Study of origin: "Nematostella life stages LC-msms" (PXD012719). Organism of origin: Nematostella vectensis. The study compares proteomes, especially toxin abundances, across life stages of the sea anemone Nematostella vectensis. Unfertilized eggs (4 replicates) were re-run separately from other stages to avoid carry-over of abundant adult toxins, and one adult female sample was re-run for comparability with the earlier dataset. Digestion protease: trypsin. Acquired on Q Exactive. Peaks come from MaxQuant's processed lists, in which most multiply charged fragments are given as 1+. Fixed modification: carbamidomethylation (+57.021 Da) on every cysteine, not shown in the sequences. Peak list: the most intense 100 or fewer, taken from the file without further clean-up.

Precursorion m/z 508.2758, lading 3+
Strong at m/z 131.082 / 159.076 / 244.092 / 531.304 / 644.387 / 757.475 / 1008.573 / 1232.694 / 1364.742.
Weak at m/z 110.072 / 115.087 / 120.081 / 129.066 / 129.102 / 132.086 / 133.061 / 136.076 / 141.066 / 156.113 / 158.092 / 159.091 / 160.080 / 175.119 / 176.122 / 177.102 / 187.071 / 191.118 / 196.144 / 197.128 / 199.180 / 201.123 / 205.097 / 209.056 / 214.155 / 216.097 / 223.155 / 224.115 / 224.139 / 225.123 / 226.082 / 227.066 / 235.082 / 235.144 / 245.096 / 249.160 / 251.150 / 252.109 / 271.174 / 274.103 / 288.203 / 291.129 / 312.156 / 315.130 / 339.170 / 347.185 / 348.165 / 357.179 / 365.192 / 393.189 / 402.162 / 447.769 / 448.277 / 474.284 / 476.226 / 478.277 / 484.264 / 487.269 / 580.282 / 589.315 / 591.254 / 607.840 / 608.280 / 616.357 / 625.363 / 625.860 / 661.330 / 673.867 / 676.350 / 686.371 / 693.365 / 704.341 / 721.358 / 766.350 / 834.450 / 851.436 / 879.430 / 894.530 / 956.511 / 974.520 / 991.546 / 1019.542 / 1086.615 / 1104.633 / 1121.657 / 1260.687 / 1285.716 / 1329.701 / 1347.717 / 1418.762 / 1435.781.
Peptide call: SADQINHLIGWIR (99%)
Modified residues: none
Calculated mass: 1521.8052 Da
Precursor error: +0.2 ppm
Intensity explained: 80%
Cleavages seen: 12 of 12
Identified fragments:
a2 131.082
y11 1364.742
y4 531.304
y5 644.387
b2 159.076
y8 1008.573
y6 757.475
internal-DQ 244.092
y10-NH3 1232.694
y9 1121.657
y7 894.530
y1 175.119
y11-NH3 1347.717
y7++ 447.769
imm H 110.072
y12 1435.781
internal-INH 365.192
internal-NH 252.109
y8-NH3 991.546
y2 288.203
b3 274.103
y9-NH3 1104.633
y10++ 625.363
a2 isotope 132.086
y2-NH3 271.174
y3 474.284
internal-DQI 357.179
internal-HL 251.150
internal-DQ isotope 245.096
y10++ isotope 625.860
b2-H2O 141.066
a8 851.436
internal-ADQ 315.130
imm W 159.091
b2 isotope 160.080
internal-AD 187.071
internal-INHL 478.277
y11-H2O++ 673.867
y1-NH3 158.092
internal-HL-CO 223.155
b7 766.350
internal-NH-CO 224.115
y12-NH3 1418.762
b4 402.162
b8 879.430
y1 isotope 176.122
internal-DQ-CO 216.097